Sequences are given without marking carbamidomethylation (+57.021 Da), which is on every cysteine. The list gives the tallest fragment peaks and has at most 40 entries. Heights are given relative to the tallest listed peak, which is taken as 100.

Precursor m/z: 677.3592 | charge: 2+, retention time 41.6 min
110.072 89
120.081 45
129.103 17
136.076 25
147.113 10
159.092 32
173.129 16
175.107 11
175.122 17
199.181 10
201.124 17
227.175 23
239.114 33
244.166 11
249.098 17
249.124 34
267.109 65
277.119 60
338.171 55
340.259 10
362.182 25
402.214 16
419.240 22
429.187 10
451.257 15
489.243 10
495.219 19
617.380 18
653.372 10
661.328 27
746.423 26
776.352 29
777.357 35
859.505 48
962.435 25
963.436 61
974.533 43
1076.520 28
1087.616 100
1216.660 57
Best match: HELDIEVVPFR (99%)
Modifications: none
Elemental formula: C62H96N16O18
Monoisotopic mass: 1352.7089 Da
Precursor error: -3.7 ppm
Matched intensity: 51%
Bonds covered: 7 of 10
Measured neutral mass: 1352.704 Da
Stretches of unproven order: P9-R11
Assignments:
110.072 89 immonium H
120.081 45 immonium F
129.103 17 ?
136.076 25 ?
147.113 10 ?
159.092 32 ?
173.129 16 ?
175.107 11 ?
175.122 17 ?
199.181 10 ?
201.124 17 ?
227.175 23 ?
239.114 33 a2
244.166 11 ?
249.098 17 b2-H2O
249.124 34 ?
267.109 65 b2
277.119 60 ?
338.171 55 ?
340.259 10 ?
362.182 25 b3-H2O
402.214 16 y3-NH3
419.240 22 y3
429.187 10 ?
451.257 15 ?
489.243 10 ?
495.219 19 b4
617.380 18 y5
653.372 10 ?
661.328 27 ?
746.423 26 y6
776.352 29 ?
777.357 35 ?
859.505 48 y7
962.435 25 ?
963.436 61 ?
974.533 43 y8
1076.520 28 ?
1087.616 100 y9
1216.660 57 y10
Likely co-fragmented peptide: FEIWDTAGQER, 2+, precursor 676.32. Ions: b2 277.119, y4 489.243, y6 661.328, y7 776.352, y8 962.435

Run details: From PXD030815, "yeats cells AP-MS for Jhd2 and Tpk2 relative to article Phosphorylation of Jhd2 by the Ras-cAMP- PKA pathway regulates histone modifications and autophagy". The material is from Saccharomyces cerevisiae. The sample: material: affinity-purified protein complexes from cell lysate; medium: YPD rich medium; time: grown to OD600 1.0; extract: anti-FLAG or IgG bead affinity purification, on-bead trypsin digest. Cleavage enzyme: trypsin. Spectra were acquired by HCD fragmentation; the instrument was Q Exactive HF.